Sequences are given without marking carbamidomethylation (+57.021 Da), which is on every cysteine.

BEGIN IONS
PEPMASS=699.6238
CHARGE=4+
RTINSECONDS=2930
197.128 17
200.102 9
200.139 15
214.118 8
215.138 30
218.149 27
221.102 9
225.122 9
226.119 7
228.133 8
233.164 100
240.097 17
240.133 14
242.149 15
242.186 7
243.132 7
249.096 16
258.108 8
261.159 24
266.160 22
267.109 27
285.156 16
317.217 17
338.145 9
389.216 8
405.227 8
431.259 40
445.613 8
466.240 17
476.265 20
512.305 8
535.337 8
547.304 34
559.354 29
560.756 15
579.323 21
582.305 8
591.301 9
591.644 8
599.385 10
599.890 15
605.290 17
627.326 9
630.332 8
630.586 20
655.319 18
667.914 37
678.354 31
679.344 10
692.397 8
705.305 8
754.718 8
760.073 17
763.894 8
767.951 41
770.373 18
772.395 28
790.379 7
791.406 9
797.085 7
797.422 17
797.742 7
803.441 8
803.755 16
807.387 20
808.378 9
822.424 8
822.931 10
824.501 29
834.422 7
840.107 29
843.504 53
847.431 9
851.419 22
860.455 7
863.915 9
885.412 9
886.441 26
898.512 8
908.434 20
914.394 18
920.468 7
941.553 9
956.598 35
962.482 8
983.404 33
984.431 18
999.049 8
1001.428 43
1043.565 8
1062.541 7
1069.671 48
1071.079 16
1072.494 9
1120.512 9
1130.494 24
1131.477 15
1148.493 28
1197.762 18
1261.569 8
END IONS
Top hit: FLQEHGSDSFLAEHKLLGNIKNVAK - secure
Modifications: none
Precursor mass error: -3.8 ppm
Explained intensity: 58%
Bond coverage: 19 of 24
Taxon: Homo sapiens
Measured neutral mass: 2794.466 Da
Order taken from the database: F1-L2, G6-S7, A12-E13, G18-N19, A24-K25
Assigned peaks:
- y2-H2O, 200.139
- internal NV, 214.118
- y2, 218.149
- internal NI, 228.133
- a2, 233.164
- internal QE-H2O, 240.097
- internal LQ, 242.149
- internal KL, 242.186
- internal EH-H2O, 249.096
- internal QE, 258.108
- b2, 261.159
- internal HK, 266.160
- internal EH, 267.109
- internal LGN, 285.156
- y3, 317.217
- internal AEH, 338.145
- b3, 389.216
- y4, 431.259
- y12 3+, 445.613
- internal AEHK, 466.240
- y14 3+, 512.305
- y10 2+, 535.337
- y5, 559.354
- y11 2+, 599.385
- a5, 627.326
- b5, 655.319
- y12 2+, 667.914
- y21 3+, 760.073
- y14 2+, 767.951
- y15 2+, 824.501
- y8, 843.504
- b15 2+, 863.915
- b8, 914.394
- y17 2+, 941.553
- y9, 956.598
- b9-H2O, 983.404
- y18 2+, 999.049
- b9, 1001.428
- b19 2+, 1062.541
- y10, 1069.671
- y20 2+, 1071.079
- b10-H2O, 1130.494
- b10-NH3, 1131.477
- b10, 1148.493
- y11, 1197.762
- b11, 1261.569

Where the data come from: Organism(s): Homo sapiens. enzyme=trypsin. The method of fragmentation was HCD.